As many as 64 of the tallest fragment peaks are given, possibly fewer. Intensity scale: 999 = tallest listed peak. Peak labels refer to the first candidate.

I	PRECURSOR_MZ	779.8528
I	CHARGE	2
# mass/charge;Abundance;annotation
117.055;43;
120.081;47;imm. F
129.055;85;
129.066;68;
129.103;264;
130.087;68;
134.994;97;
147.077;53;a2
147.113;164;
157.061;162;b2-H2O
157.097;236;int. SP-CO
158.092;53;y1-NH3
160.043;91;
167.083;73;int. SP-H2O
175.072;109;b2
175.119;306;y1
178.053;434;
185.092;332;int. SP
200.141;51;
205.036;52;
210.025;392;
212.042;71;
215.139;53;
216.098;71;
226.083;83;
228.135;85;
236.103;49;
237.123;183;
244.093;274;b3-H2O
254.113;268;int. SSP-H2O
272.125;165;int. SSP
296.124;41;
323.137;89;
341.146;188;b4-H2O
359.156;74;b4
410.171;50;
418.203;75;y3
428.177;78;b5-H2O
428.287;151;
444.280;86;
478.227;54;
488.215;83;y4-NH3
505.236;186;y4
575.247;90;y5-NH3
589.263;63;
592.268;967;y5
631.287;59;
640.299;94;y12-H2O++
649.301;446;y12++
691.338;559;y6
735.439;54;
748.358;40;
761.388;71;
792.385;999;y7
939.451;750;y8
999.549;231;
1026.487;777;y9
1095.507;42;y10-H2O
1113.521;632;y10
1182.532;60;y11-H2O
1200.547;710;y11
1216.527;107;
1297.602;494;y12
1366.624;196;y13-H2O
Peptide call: SSSPSSSFTVSSNER [very strong, 99%]
PTMs: none; Precursor error: +0.2 ppm; Backbone bonds with an ion: 12 of 14; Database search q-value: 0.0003; Species: Saccharomyces cerevisiae; Measured neutral mass: 1557.691 Da; Order taken from the database: N13-E14

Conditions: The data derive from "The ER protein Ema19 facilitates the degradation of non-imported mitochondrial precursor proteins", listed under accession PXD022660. Organisms in this study: Chlamydomonas reinhardtii and Saccharomyces cerevisiae. Sample conditions: material: cell lysate; medium: full medium with 2% glucose; extract: GFP-Trap co-immunoprecipitation, on-bead tryptic digest. The peptides come from proteins digested with trypsin. What were the spectra measured on? Q Exactive HF. The software merged each recognised isotope cluster into one peak at charge 1.